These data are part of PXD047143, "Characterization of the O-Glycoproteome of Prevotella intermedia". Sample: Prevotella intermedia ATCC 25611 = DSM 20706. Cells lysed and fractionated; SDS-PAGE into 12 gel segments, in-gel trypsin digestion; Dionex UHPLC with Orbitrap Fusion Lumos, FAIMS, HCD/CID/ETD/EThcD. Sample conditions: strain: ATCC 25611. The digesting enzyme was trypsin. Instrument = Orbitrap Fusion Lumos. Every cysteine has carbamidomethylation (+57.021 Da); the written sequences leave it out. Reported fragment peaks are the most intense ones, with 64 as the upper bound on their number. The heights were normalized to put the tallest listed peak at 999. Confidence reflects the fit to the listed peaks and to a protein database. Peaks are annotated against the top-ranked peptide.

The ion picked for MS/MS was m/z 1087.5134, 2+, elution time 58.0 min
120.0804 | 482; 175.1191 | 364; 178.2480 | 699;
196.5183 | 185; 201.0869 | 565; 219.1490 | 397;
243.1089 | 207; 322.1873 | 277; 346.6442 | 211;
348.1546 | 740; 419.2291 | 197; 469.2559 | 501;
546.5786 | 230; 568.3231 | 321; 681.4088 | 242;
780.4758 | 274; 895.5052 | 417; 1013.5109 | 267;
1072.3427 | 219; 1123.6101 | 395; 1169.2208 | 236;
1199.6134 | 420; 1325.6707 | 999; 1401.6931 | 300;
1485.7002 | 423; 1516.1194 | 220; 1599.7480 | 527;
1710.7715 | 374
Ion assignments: 175.1191 [y1]; 322.1873 [y2]; 469.2559 [y3]; 568.3231 [y4]; 681.4088 [y5]; 780.4758 [y6]; 895.5052 [y7]; 1123.6101 [y9]; 1325.6707 [y11]; 1485.7002 [y12]; 1599.7480 [y13]; 201.0869 [b2]; 348.1546 [b3]; 1710.7715 [y14-NH3]; 243.1089 [int QN]; 120.0804 [imm(F)]
Likeliest peptide: AEFVQNCSDLDDVIVFFR
How sure: confident
Lower-ranked matches: n/a
Modified residues: only the fixed ones; Formula: C97H144N24O31S; Precursor mass error: -1.3 ppm; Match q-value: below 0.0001; Observed mass: 2173.012 Da; Order not shown by the fragments: A1-E2, V4-Q5, S8-D9, L10-D11